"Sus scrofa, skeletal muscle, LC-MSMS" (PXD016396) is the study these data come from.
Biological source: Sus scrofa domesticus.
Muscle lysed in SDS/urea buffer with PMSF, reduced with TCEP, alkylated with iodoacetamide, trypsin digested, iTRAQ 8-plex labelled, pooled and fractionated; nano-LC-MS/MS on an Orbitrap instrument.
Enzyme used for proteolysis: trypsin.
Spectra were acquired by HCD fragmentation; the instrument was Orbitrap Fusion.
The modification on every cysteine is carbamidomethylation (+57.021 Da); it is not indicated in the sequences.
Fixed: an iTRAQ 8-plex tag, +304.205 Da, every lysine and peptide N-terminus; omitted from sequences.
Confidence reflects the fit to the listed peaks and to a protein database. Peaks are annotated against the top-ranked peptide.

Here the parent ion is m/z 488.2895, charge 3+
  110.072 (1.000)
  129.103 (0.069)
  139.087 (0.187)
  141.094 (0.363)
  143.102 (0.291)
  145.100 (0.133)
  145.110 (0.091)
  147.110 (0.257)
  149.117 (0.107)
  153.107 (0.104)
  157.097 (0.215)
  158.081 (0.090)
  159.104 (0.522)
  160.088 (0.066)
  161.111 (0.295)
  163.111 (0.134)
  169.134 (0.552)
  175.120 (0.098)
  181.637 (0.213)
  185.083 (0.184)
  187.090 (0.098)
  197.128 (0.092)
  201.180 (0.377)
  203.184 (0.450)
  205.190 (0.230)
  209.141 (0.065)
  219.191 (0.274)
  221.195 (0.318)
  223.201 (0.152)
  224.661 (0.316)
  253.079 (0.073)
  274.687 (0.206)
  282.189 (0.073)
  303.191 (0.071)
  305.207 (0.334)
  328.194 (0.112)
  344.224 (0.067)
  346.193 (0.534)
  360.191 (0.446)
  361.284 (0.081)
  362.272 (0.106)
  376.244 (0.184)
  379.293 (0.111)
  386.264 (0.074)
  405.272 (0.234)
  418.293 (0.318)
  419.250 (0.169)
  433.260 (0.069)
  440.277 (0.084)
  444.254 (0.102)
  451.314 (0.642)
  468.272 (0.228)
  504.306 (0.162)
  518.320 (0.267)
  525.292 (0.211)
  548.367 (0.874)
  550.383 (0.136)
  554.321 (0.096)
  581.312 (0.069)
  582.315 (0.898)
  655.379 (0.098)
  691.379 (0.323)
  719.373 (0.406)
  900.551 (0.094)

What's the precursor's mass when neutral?
The calculation (m/z − 1.00728) × 3 returns 1461.847 Da.

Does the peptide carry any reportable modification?
No modification to report.

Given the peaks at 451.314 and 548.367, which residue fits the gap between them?
The peaks are 97.053 apart, matching proline (P) with residue mass 97.053.

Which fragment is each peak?
ion	m/z
imm(H)	110.072
y2²⁺	274.687
b4²⁺	360.191
a1	440.277
y1	451.314
b1	468.272
b2	525.292
y2	548.367
a3	554.321
b3	582.315
a4	691.379
b4	719.373

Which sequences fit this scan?
YGGHPVPK
How sure: 0.98

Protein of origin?
Filamin C (FLNC, A0A8D0QL10), residues 1252 to 1259 (shared; other genes: 10).